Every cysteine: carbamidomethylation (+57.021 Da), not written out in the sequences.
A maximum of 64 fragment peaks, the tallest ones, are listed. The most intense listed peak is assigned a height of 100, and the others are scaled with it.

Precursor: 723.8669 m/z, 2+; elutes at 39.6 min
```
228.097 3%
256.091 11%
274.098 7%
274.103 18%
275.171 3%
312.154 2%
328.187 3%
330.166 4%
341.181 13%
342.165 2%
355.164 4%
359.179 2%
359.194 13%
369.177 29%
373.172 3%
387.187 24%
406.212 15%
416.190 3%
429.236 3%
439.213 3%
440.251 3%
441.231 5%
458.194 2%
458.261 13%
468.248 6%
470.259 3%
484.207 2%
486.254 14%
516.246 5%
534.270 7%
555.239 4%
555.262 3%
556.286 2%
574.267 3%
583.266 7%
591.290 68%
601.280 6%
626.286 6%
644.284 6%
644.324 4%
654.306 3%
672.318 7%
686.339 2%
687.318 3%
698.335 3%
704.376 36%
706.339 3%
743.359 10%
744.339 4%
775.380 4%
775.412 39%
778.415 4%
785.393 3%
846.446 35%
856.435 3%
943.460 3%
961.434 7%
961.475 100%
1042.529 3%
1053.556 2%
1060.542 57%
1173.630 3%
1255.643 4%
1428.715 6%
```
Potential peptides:
  GDTLVDAAIGQMGAK: 99%
Mods: none
Elemental formula: C60H103N17O22S
Precursor error: +0.6 ppm
Intensity explained: 81%
From protein: ATP synthase subunit b (atpF, Q9AB66)
Location: 153-167
Taxon: Caulobacter vibrioides
Residues the ladder does not order: G1-T3, G13-K15
Fragment matches:
```
228.097 3% unassigned
256.091 11% b3-H2O
274.098 7% unassigned
274.103 18% b3
275.171 3% y3
312.154 2% internal-DTL-H2O
328.187 3% internal-LVD
330.166 4% internal-DTL
341.181 13% unassigned
342.165 2% unassigned
355.164 4% unassigned
359.179 2% unassigned
359.194 13% a4
369.177 29% b4-H2O
373.172 3% unassigned
387.187 24% b4
406.212 15% y4
416.190 3% unassigned
429.236 3% internal-DTLV
439.213 3% unassigned
440.251 3% unassigned
441.231 5% unassigned
458.194 2% unassigned
458.261 13% a5
468.248 6% b5-H2O
470.259 3% unassigned
484.207 2% unassigned
486.254 14% b5
516.246 5% unassigned
534.270 7% y5
555.239 4% unassigned
555.262 3% unassigned
556.286 2% unassigned
574.267 3% y6-NH3
583.266 7% b6-H2O
591.290 68% y6
601.280 6% b6
626.286 6% unassigned
644.284 6% unassigned
644.324 4% a7
654.306 3% b7-H2O
672.318 7% b7
686.339 2% unassigned
687.318 3% unassigned
698.335 3% unassigned
704.376 36% y7
706.339 3% unassigned
743.359 10% b8
744.339 4% unassigned
775.380 4% unassigned
775.412 39% y8
778.415 4% unassigned
785.393 3% unassigned
846.446 35% y9
856.435 3% b9
943.460 3% y10-H2O
961.434 7% unassigned
961.475 100% y10
1042.529 3% y11-H2O
1053.556 2% unassigned
1060.542 57% y11
1173.630 3% y12
1255.643 4% unassigned
1428.715 6% unassigned
```

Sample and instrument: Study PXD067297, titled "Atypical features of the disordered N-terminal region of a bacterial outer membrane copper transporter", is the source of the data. Sample origin: Caulobacter vibrioides NA1000. Conditions of this sample: strain: NA1000; medium: PYE. Digestion was done with trypsin. Instrument used: timsTOF Pro.